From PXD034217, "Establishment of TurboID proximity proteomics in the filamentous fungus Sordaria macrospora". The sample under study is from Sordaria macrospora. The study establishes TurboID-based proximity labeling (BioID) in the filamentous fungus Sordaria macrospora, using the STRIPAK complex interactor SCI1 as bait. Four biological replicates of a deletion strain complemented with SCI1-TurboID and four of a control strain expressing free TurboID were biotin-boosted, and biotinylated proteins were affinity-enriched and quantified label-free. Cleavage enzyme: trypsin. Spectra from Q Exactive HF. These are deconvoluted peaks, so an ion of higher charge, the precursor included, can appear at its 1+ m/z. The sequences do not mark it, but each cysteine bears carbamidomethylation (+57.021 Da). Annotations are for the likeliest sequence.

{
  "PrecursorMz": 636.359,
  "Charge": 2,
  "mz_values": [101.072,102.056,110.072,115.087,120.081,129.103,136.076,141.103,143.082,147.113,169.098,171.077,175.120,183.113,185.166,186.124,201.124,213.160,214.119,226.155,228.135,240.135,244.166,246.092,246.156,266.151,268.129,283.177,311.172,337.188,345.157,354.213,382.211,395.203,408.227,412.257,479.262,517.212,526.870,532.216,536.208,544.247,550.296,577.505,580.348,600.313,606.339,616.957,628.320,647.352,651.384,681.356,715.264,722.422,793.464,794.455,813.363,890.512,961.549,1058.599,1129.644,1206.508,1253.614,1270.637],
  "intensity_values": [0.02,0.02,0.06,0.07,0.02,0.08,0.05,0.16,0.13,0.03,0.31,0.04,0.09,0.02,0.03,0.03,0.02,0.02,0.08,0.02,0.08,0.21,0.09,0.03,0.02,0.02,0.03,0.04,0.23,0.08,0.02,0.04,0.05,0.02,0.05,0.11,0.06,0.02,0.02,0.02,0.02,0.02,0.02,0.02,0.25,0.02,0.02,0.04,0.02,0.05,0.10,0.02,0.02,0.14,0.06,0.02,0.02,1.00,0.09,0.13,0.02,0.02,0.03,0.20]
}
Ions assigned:
147.113: y1+
244.166: y2+
412.257: y4+
580.348: y6+
651.384: y7+
722.422: y8+
793.464: y9+
890.512: y10+
961.549: y11+
1058.599: y12+
1129.644: y13+
143.082: b2+
214.119: b3+
311.172: b4+
382.211: b5+
479.262: b6+
550.296: b7+
129.103: y1-H2O+
226.155: y2-H2O+
115.087: a2+
186.124: a3+
283.177: a4+
354.213: a5+
141.103: internal AP-CO
169.098: internal AP
240.135: internal AAP
266.151: internal PAP
337.188: internal APAP
408.227: internal PAPAA
Best hit: AAAPAPAAAPAPAPK
Estimated confidence: 99%
Mods: none
Elemental formula: C58H94N16O16
Intensity explained: 76%
Protein match: Cytochrome b5 heme-binding domain-containing protein (SMACR_08743, A0A8S9A0V0)
Species: Sordaria macrospora
Residues the ladder does not order: P10-A11, P12-A13